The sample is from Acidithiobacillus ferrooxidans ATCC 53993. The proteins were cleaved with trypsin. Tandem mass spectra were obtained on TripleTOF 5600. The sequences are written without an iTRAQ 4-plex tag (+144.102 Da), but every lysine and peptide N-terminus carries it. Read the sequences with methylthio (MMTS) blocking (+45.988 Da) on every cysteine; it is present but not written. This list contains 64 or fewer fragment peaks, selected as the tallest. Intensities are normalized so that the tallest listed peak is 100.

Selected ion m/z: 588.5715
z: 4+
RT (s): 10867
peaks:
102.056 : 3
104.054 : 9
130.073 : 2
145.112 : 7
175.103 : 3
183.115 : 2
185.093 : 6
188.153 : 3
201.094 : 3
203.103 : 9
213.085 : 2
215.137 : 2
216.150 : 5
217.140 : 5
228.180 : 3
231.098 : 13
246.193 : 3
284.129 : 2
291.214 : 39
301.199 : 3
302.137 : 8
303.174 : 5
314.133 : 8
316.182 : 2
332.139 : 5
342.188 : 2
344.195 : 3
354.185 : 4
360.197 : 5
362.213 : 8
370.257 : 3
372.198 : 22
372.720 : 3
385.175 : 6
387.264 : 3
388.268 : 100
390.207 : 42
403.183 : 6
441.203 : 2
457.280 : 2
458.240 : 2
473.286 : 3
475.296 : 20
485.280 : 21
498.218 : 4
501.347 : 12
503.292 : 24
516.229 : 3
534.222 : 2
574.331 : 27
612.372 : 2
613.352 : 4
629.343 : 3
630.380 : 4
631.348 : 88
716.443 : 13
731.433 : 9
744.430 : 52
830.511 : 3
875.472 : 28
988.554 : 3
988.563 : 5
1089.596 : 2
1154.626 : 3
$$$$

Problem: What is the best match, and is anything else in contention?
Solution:
  ASSIAGLMITTEAMVTELPK	99%

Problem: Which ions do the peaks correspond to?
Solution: 104.05 -> imm. M, 188.15 -> a1, 203.10 -> internal TT, 213.09 -> internal TE-H2O, 215.14 -> internal IT, 216.15 -> b1, 231.10 -> internal TE, 291.21 -> y1, 303.17 -> b2, 316.18 -> internal ITT, 362.21 -> a3, 370.26 -> y2-H2O, 372.20 -> b3-H2O, 388.27 -> y2, 390.21 -> b3, 403.18 -> internal TTEA, 475.30 -> a4, 485.28 -> b4-H2O, 501.35 -> y3, 503.29 -> b4, 574.33 -> b5, 612.37 -> y4-H2O, 613.35 -> b6-H2O, 630.38 -> y4, 631.35 -> b6, 731.43 -> y5, 744.43 -> b7, 830.51 -> y6, 875.47 -> b8, 988.56 -> b9, 1089.60 -> b10